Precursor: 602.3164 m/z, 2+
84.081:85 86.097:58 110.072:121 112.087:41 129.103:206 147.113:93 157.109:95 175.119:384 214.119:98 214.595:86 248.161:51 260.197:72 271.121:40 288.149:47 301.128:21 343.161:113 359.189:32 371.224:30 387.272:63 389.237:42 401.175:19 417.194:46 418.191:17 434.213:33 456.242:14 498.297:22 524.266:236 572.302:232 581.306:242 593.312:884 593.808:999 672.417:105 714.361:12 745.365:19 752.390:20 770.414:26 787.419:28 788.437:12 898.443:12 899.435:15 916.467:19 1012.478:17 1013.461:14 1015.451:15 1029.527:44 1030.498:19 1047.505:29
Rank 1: MREDREVLR
Match confidence: highly likely, 90%
Mods: none
Theoretical neutral mass: 1202.6190 Da
Error: -0.6 ppm
Intensity explained: 57%
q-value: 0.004
Source protein: DNA-directed RNA polymerase II subunit RPB1 (Polr2a, P08775)
Neutral mass: 1202.618 Da
Order taken from the database: M1-R2, R5-E6, V7-L8
Peak annotations:
  86.097 immonium L/I
  112.087 immonium R-NH3
  157.109 y1-H2O+
  175.119 y1+
  271.121 b2-NH3+
  288.149 b2+
  387.272 y3+
  401.175 RED internal
  417.194 b3+
  593.312 precursor-H2O++
  593.808 precursor-NH3++
  672.417 y5+
  770.414 y6-NH3+

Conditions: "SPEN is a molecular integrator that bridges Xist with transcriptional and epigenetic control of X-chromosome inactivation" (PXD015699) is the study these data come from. Sample origin: Mus musculus. Experimental condition: material: nuclear extract; extract: GFP-trap immunoprecipitate. Protease: trypsin. Instrument and fragmentation method: Q Exactive HF-X, HCD.